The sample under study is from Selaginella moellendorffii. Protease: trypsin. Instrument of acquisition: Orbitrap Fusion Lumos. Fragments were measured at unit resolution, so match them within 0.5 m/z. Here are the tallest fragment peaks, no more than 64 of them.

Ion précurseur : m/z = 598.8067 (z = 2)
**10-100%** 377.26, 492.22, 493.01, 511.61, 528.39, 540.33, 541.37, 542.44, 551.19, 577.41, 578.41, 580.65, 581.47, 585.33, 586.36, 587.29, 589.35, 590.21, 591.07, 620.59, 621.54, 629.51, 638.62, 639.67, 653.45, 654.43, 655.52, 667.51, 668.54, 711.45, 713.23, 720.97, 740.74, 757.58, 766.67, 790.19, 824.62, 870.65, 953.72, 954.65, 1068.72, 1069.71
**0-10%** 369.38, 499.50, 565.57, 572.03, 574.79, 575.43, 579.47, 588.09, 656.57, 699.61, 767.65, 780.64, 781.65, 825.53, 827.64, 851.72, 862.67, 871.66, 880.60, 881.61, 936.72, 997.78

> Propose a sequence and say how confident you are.
#1 KDEGFQGLFR, probability 99%

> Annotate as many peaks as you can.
{"y_5": 620.59, "y_7 +GF": 824.62, "y_8 +E": 953.72, "y_9 +D": 1068.72, "b_5": 577.41, "p-H2O++": 590.21, "y_7 M+1": 825.53, "y_8 M+1": 954.65, "y_9 M+1": 1069.71}

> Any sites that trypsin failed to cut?
The missed-cleavage count is 1, with no cut after K1.

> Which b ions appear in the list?
b5.